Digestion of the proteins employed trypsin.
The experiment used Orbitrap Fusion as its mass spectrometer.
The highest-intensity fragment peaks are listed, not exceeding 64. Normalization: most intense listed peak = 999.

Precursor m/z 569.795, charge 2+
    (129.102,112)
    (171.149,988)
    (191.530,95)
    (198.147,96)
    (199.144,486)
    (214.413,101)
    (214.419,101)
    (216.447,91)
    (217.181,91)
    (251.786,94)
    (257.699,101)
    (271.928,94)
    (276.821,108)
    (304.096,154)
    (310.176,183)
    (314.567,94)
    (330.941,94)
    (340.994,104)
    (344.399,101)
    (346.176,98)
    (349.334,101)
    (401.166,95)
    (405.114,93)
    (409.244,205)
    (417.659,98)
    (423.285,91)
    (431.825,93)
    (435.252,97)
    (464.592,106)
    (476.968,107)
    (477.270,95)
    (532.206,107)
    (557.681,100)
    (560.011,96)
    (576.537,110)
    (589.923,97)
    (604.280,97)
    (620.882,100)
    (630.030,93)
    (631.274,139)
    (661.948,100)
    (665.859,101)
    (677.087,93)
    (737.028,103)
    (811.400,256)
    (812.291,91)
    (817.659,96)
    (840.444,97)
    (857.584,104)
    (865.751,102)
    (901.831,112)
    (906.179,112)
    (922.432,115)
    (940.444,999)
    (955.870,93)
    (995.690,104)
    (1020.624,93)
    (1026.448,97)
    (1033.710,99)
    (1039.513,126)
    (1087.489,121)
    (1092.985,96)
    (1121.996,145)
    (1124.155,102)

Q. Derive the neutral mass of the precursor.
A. Mass (neutral) 1137.575 Da, computed as (m/z − 1.00728) × 2.

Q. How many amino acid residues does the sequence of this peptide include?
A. The peptide has 10 residues.

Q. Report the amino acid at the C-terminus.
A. K = lysine.

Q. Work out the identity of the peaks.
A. y(8) 940.444; a(2) 171.149; b(2) 199.144; y(7) 811.400; y(3) 409.244; y(2) 310.176; internal GMD 304.096; b(6) 631.274; y(9) 1039.513; y(8)-H2O 922.432; y(1)-H2O 129.102

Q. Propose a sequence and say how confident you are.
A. VVEGMDVVYK [99%]

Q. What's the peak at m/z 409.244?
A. m/z 409.244 is identified as y(3), representing the last 3 residues (VYK), charge 1+.

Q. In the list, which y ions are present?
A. y2, y3, y7, y8 and y9.

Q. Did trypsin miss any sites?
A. No site was missed.